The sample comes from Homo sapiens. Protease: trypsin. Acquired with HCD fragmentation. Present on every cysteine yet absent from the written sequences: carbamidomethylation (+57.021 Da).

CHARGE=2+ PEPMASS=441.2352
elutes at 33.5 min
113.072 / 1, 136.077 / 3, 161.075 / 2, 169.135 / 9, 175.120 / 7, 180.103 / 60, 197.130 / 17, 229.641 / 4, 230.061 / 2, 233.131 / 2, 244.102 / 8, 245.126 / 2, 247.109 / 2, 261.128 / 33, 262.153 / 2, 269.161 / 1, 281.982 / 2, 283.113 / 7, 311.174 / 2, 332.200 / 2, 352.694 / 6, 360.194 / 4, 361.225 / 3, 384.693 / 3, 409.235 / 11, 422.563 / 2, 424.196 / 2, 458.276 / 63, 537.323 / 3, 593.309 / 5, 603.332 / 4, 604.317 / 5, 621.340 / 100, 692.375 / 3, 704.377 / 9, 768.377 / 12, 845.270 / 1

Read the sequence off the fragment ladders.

The precursor at m/z 441.2352 with charge 2+ has a neutral mass of 880.456 Da.

From the C-terminus, the y series, with water plus one proton (19.018) as its origin:
y1 175.120: +156.102 = R
y2 262.153: +87.033 = S
y3 361.225: +99.072 = V
y4 458.276: +97.051 = P
y5 621.340: +163.064 = Y
y6 768.377: +147.037 = M(+15.99)
End of the y ladder to MH+: 113.09 = L/I

With a proton (1.007) as the starting point, the b ladder from the N-terminus reads:
b2 261.128: +260.121 = a gap, perhaps L/I + M(+15.99), or P + Y
b3 424.196: +163.068 = Y

Sequence matched: LM(ox)YPVSR (theoretical mass 880.448 Da). Note that the steps do not separate L from I.

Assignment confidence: firm
Annotation: imm(Y) at 136.077, y1 at 175.120, b2-CH4SO at 197.130, y4^2 at 229.641, a2 at 233.131, y2-NH3 at 245.126, b2 at 261.128, y2 at 262.153, y5^2 at 311.174, y6-CH4SO^2 at 352.694, b3-CH4SO at 360.194, y3 at 361.225, y6^2 at 384.693, precursor-CH4SO^2 at 409.235, b3 at 424.196, y4 at 458.276, y5-H2O at 603.332, y5-NH3 at 604.317, y5 at 621.340, y6-CH4SO at 704.377, y6 at 768.377